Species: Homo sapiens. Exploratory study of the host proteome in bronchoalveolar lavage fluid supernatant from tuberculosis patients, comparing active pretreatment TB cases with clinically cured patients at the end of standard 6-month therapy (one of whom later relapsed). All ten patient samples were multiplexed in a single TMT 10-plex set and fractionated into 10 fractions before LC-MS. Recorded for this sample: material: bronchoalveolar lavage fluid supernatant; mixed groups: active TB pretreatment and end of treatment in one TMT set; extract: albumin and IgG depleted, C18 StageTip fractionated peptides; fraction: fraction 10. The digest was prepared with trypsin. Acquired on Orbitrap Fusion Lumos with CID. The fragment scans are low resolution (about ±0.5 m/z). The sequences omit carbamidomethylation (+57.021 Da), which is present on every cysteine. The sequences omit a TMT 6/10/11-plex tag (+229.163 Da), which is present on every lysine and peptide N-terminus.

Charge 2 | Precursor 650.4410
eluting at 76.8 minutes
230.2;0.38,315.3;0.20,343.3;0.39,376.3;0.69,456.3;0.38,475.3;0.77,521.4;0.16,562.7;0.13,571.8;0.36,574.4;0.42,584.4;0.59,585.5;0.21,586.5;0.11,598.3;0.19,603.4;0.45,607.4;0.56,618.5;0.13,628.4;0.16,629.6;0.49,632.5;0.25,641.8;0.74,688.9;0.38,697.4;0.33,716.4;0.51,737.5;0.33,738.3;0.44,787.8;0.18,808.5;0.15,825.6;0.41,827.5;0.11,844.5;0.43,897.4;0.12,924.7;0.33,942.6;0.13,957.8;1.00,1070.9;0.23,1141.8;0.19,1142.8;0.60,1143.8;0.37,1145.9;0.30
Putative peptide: LLQLLNK [0.50]; else IIQIINK [0.50]
I/L variants: identical fragment masses.
Neutral mass: 1298.867 Da
Ion assignments under the best match:
  957.8 y6+
  641.8 precursor-H2O++
  376.3 y1+
  584.4 b3+
  716.4 y4+
  603.4 y3+
  844.5 y5+
  343.3 b1+
  456.3 b2+
  697.4 b4+
  924.7 b6+
  585.5 b3+ M+1
  315.3 a1+
  827.5 y5-NH3+